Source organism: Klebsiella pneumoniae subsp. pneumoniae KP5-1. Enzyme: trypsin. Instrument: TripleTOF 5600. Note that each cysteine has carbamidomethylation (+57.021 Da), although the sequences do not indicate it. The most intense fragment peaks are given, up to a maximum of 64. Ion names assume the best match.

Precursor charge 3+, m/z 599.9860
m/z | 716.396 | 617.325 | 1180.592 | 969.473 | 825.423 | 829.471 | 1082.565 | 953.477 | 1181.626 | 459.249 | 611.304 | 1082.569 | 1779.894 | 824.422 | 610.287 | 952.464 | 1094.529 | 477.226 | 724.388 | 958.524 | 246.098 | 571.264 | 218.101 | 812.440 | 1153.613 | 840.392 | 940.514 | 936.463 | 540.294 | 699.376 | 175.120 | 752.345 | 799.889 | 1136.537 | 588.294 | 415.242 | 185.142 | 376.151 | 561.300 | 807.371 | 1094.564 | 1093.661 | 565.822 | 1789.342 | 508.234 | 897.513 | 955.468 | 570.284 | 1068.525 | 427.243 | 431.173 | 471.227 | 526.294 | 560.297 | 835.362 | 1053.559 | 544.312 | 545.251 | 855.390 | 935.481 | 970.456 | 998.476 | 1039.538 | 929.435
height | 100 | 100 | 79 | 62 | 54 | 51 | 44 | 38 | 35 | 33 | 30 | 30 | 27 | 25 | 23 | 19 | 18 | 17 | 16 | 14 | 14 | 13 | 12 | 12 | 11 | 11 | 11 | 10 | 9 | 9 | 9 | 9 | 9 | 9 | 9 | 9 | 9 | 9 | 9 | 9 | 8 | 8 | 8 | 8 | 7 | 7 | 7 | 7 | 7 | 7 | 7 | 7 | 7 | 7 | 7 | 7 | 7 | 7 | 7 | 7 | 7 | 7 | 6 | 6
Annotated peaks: 459.249 -> y4, 560.297 -> y5, 617.325 -> y6, 716.396 -> y7, 829.471 -> y8, 415.242 -> y8++, 958.524 -> y9, 799.889 -> y14++, 540.294 -> b5, 969.473 -> b8, 1082.565 -> b9, 1181.626 -> b10, 699.376 -> y7-NH3, 812.440 -> y8-NH3, 940.514 -> y9-H2O, 952.464 -> b8-NH3, 611.304 -> b11-NH3++
Putative peptide: AKKPDNWEIVGTPQSK
Conf.: 99%
Chemical formula: C80H128N22O25
Theoretical neutral mass: 1796.9421 Da
Bond coverage: 8 of 15
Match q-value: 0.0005
Observed mass: 1796.936 Da
Stretches of unproven order: A1-K2, K3-D5, N6-W7, P13-K16